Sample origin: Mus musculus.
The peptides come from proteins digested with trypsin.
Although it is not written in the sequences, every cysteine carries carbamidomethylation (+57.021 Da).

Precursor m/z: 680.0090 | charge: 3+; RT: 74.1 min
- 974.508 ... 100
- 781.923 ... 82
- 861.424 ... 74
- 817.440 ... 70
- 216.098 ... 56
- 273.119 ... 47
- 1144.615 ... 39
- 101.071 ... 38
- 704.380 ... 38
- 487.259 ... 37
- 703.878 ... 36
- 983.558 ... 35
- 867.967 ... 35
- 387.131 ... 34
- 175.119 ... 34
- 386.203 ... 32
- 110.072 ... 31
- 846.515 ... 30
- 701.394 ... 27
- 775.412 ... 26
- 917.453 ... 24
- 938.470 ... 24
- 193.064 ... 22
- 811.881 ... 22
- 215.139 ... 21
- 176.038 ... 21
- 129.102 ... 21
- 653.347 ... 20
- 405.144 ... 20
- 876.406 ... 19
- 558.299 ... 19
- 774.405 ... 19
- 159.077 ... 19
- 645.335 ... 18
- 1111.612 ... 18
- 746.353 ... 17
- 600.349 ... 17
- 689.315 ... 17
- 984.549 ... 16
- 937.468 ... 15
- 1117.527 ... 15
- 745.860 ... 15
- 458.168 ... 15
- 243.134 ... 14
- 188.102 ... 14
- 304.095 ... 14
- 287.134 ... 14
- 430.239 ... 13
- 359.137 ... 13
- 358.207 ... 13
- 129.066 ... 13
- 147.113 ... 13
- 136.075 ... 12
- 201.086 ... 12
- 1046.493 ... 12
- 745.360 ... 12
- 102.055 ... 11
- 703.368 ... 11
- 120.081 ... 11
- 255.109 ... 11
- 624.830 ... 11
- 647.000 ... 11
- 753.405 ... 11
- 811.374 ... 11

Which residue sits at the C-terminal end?
Arginine (R).

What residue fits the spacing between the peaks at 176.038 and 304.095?
Spacing 128.057 -> glutamine (Q), residue mass 128.059.

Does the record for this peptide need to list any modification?
Yes, formylation on the N-terminus and oxidation on M1.

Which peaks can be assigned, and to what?
- y1 +R, 175.119
- y8, 846.515
- y9 +H, 983.558
- y10 +Q, 1111.612
- y12++ +GH, 653.347
- y13++ +T, 703.878
- y14++ +V, 753.405
- y15++ +G, 781.923
- y16++ +A, 817.440
- y17++ +T, 867.967
- b1 +[+27.9949]-M[+15.9949], 176.038
- b2 +Q, 304.095
- b3 +T, 405.144
- b3-H2O, 387.131
- b4-H2O, 458.168
- Imm-Q, 101.071
- Imm-H, 110.072
- y13++ M+1, 704.380

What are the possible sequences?
1. [+27.9949]-M[+15.9949]QTAGVTGHQHGSILSTLR: probable

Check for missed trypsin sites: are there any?
None were missed.

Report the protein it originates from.
Mitochondrial coenzyme A transporter SLC25A42 (Slc25a42, Q8R0Y8), residues 254 to 272.